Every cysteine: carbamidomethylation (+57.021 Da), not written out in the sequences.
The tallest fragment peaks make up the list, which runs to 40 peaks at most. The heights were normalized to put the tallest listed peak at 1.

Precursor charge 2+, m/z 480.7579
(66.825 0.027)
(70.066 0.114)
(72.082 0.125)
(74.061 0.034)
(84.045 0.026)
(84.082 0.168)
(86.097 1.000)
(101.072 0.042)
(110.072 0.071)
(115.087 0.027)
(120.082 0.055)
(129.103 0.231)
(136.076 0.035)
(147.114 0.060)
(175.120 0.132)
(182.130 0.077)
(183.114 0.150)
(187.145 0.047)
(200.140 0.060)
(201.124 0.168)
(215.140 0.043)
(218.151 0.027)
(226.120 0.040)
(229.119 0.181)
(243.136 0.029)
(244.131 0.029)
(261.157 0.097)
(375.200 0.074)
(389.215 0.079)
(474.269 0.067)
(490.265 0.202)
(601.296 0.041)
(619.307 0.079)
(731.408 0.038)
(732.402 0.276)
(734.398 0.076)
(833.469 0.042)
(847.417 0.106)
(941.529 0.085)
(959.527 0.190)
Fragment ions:
m/z 147.114: y1+ +K
m/z 261.157: y2+ +N
m/z 389.215: y4+ +GA
m/z 490.265: y5+ +T
m/z 619.307: y6+ +E
m/z 847.417: y8+ +DL
m/z 229.119: b2+ +LD
m/z 129.103: y1-H2O+
m/z 244.131: y2-NH3+
m/z 601.296: y6-H2O+
m/z 201.124: a2+
m/z 215.140: int LE-CO
m/z 243.136: int LE
m/z 74.061: imm T
m/z 84.045: imm E-H2O
m/z 84.082: imm K-NH3
m/z 86.097: imm L/I
Assignment: LDLETGANK
Conf.: 90%
Mods: none
Precursor mass error: +9.2 ppm
Explained intensity: 58%
Protein's organism: Streptomyces rimosus
Observed mass: 959.501 Da
Order not fixed by the main ion series: G6-A7

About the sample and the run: The sample was sourced from Streptomyces rimosus subsp. rimosus. The sample: material: cells. The proteins underwent trypsin digestion. Acquired on Q Exactive HF. Fragments with a clear isotope pattern were recalculated as singly charged ions.